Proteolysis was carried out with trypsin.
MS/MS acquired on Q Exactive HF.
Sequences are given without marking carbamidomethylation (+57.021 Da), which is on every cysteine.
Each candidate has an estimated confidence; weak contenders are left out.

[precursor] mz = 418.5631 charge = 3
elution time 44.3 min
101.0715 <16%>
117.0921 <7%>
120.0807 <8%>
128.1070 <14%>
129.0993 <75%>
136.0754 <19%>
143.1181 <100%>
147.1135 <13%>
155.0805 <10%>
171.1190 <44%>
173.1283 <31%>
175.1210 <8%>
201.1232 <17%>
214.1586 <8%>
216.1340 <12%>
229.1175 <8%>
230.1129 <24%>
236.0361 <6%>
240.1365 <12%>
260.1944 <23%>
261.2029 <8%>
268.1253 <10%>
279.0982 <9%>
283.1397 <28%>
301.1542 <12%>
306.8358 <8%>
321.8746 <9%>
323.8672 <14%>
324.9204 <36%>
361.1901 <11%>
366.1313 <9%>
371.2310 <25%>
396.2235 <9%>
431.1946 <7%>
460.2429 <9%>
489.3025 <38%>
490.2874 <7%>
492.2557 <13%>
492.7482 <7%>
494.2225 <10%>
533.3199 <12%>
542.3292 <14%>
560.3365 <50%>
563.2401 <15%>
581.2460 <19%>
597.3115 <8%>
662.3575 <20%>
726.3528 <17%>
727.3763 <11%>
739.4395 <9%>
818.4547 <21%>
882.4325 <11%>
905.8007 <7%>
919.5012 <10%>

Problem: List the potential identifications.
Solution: SKYDSLATQIK (99%)

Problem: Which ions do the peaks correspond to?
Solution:
101.07 imm Q
136.08 imm Y
147.11 y1
216.13 b2
260.19 y2
361.19 b3-H2O
371.23 y3-NH3
489.30 y4
494.22 b4
542.33 y5-H2O
560.34 y5
563.24 b5-H2O
581.25 b5

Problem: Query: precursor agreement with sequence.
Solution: Referenced to the computed m/z of 418.5627, the error is +0.9 ppm.